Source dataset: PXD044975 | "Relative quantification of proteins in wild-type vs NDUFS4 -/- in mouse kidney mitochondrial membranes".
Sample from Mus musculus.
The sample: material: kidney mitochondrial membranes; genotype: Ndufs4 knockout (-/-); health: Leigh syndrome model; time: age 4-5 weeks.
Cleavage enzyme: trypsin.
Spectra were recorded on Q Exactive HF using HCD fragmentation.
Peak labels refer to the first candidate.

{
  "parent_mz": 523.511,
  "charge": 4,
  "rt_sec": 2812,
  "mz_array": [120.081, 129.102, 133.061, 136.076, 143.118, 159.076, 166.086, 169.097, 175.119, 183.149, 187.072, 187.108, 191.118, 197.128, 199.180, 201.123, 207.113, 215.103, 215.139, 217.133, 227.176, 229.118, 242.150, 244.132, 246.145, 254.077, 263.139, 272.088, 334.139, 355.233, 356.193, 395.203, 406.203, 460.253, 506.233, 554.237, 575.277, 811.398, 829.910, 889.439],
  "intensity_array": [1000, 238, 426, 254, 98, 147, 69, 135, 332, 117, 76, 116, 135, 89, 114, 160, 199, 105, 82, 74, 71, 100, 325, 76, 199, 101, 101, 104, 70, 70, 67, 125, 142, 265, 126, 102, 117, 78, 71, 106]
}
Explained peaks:
Imm-F 120.081
y1 175.119
a2 187.108
b2 215.103
int. DAF 334.139
y4 460.253
y5 575.277
y14++ 829.910
y8 889.439
Interpretation: VDAFFDKIEHSNLDGLDR 90%
Mods: none; Share of listed intensity explained: 34%; Protein: Low-density lipoprotein receptor-related protein 2 (Lrp2, A2ARV4); Location: 886-903; Organism: Mus musculus; Peptide ends: one end was not made by the enzyme; Order not fixed by the main ion series: V1-D2, A3-F4, F5-H10, S11-L13, G15-D17